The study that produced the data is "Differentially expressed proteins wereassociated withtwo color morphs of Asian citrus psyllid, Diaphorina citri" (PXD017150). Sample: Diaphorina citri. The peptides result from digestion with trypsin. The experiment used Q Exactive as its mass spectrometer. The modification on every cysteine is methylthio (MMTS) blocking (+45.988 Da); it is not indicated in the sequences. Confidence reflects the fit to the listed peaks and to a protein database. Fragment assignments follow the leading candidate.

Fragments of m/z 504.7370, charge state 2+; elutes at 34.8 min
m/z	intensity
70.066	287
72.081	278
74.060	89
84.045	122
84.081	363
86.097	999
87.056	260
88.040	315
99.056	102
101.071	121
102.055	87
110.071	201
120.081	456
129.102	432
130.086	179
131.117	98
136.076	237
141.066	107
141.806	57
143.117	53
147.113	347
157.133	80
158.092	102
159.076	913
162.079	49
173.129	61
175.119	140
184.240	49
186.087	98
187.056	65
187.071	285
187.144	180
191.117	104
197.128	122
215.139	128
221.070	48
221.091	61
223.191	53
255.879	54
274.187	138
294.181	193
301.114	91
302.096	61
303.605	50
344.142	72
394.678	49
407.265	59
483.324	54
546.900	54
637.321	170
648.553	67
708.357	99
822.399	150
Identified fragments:
147.113 y1
294.181 y2
407.265 y3
637.321 y5
708.357 y6
822.399 y7
187.071 b2
301.114 b3
129.102 y1-H2O
130.086 y1-NH3
88.040 a1
159.076 a2
158.092 int(AN-CO)
186.087 int(AN)
302.096 int(AN(+0.98)D)
344.142 int(N(+0.98)DL)
84.081 immonium K-NH3
86.097 immonium L/I
87.056 immonium N
120.081 immonium F
Putative IDs:
1. DANAN(+0.98)DLFK	95%
PTMs: deamidation on N5; Molecular formula: C43H65N11O17; Matched intensity: 62%; Bonds covered: 6 of 8; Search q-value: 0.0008; Protein match: Uncharacterized protein LOC108252078 (LOC108252078, A0A1S4E8J2); Protein's organism: Diaphorina citri